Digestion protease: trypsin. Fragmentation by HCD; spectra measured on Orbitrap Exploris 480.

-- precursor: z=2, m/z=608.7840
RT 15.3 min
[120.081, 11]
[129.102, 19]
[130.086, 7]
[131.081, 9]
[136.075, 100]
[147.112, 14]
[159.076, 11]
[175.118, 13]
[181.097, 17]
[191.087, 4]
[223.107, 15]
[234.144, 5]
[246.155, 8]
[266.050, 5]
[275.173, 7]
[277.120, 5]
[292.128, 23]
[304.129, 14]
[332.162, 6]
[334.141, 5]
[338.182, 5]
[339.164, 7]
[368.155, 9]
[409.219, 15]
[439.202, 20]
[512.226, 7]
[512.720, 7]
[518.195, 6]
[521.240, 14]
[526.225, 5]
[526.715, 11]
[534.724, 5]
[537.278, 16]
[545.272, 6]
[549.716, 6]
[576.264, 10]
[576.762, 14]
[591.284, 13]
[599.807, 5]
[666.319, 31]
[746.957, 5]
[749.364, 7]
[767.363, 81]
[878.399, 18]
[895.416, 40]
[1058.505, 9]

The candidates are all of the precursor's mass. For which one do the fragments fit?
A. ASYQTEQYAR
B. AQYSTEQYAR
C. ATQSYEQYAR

A, ASYQTEQYAR. Looking at matched b and y ions, we get 9 for A, 6 for B and 5 for C.

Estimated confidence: 0.99
Peak assignments: 175.118 (y_1+) | 246.155 (y_2+) | 409.219 (y_3+) | 537.278 (y_4+) | 666.319 (y_5+) | 767.363 (y_6+) | 895.416 (y_7+) | 1058.505 (y_8+) | 159.076 (b_2+) | 749.364 (y_6-H2O+) | 878.399 (y_7-NH3+) | 521.240 (y_8-NH3++) | 304.129 (b_3-H2O+) | 131.081 (a_2+) | 292.128 (internal-YQ) | 136.075 (Imm-Y)